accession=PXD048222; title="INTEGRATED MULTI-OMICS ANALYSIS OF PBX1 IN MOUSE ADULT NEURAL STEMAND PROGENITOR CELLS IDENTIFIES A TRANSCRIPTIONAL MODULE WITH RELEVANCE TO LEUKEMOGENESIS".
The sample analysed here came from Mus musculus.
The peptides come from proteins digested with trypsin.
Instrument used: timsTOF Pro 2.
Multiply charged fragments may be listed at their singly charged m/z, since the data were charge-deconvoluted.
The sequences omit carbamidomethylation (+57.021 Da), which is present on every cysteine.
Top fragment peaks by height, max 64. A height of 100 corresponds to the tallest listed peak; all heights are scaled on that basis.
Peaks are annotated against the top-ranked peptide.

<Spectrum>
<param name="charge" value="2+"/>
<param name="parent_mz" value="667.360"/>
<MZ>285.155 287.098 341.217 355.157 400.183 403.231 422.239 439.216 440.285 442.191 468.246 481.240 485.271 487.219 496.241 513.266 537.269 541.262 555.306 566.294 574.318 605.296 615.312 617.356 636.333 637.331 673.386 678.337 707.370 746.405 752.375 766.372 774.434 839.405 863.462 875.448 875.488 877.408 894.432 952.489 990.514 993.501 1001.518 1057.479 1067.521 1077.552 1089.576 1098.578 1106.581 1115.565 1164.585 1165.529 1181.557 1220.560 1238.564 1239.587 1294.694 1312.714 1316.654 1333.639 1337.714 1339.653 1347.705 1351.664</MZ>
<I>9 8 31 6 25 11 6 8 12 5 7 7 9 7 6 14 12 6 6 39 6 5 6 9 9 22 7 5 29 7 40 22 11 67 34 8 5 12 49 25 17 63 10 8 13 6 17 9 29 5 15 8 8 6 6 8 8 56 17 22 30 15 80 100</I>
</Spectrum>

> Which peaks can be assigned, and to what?
  422.239 y3 +QFK
  637.331 y5 +SQ
  766.372 y6 +E
  894.432 y7 +Q
  993.501 y8 +V
  1106.581 y9 +L
  341.217 b3 +NIL
  440.285 b4 +V
  877.408 y7-NH3

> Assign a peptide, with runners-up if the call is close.
NILVQESQQFK
Probability correct: 99%
Next best: none close

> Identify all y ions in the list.
y3, y5, y6, y7, y8 and y9.